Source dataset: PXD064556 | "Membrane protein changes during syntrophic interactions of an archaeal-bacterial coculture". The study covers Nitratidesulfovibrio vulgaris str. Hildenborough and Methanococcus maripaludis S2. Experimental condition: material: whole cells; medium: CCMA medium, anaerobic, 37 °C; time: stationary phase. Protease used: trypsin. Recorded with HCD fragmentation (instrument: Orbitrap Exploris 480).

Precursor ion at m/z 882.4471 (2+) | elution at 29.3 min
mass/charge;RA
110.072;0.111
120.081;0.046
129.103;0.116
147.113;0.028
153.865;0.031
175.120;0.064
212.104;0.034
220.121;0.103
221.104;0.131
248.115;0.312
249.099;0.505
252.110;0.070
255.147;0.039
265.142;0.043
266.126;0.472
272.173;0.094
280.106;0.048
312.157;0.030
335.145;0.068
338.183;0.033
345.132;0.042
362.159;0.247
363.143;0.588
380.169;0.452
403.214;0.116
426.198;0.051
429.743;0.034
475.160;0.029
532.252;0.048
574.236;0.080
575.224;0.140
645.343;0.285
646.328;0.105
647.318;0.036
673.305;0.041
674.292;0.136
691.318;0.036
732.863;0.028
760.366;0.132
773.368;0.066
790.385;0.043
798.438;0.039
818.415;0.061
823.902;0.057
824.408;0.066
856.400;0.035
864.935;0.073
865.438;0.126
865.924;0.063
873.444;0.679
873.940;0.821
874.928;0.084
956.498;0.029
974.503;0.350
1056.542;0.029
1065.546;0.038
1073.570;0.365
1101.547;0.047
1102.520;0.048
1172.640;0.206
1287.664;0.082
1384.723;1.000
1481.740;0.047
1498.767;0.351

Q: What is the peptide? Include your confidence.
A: QHNPDVVTLDIEMPR (confidence 0.99)

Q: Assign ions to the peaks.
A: 175.120: y1 +R, 272.173: y2 +P, 403.214: y3 +M, 532.252: y4 +E, 645.343: y5 +I, 760.366: y6 +D, 873.444: y7 +L, 974.503: y8 +T, 1073.570: y9 +V, 1172.640: y10 +V, 1287.664: y11 +D, 1384.723: y12 +P, 1498.767: y13 +N, 818.415: y14^2+ +H, 266.126: b2 +QH, 380.169: b3 +N, 691.318: b6 +PDV, 790.385: b7 +V, 255.147: y2-NH3, 956.498: y8-H2O, 1056.542: y9-NH3, 1481.740: y13-NH3, 248.115: b2-H2O, 249.099: b2-NH3, 362.159: b3-H2O, 363.143: b3-NH3, 574.236: b5-H2O, 575.224: b5-NH3, 673.305: b6-H2O, 674.292: b6-NH3, 773.368: b7-NH3, 1101.547: b10-H2O, 1102.520: b10-NH3, 873.940: prec-NH3^2+, 212.104: NP internal, 252.110: HN internal, 312.157: PDV internal, 426.198: NPDV internal, 110.072: imm H

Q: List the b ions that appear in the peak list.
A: b2, b3, b6 and b7.

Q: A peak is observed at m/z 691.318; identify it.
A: m/z 691.318 is identified as b6, representing the first 6 residues (QHNPDV), charge 1+.